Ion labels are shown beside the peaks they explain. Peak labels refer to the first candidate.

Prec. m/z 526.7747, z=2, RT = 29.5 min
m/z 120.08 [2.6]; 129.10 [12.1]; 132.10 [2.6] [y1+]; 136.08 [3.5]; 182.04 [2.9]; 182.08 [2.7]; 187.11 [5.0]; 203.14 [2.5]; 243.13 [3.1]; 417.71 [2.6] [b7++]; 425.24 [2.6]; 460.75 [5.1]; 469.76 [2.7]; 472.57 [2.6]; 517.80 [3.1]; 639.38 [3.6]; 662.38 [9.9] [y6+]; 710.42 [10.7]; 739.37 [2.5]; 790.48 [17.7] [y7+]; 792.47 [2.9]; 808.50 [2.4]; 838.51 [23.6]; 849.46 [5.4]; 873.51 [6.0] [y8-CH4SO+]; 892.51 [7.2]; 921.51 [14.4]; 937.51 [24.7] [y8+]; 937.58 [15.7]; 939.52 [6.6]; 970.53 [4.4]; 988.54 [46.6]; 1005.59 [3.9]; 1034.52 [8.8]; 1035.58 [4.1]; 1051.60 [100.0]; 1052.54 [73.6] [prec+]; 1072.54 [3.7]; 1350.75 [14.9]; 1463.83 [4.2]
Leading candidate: DM(+15.99)KSRLSSL - good, 90%
Mods: oxidation on M2
Calculated mass: 1051.5332 Da
Explained intensity: 29%
From protein: Meiosis regulator and mRNA stability factor 1 (MARF1, Q9Y4F3)
Position in protein: 1560-1568
Organism: Homo sapiens
Precursor neutral mass: 1051.535 Da
Apparently also in the isolation window: DVKAKLHEL (2+), giving y5+ 639.38, y6+ 710.42, b7+ 792.47, y7+ 838.51, b8+ 921.51, y8+ 937.58

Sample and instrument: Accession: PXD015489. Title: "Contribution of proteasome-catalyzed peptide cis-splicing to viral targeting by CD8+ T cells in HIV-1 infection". Organism of origin: Homo sapiens. Sample conditions: strain: C8166; material: T cell line cells; treatment: HIV-1 IIIB infection; extract: HLA class I-bound peptides (W6/32 immunoprecipitation). Data were acquired on peptides that had not been treated with a protease. Which instrument? Orbitrap Fusion Lumos.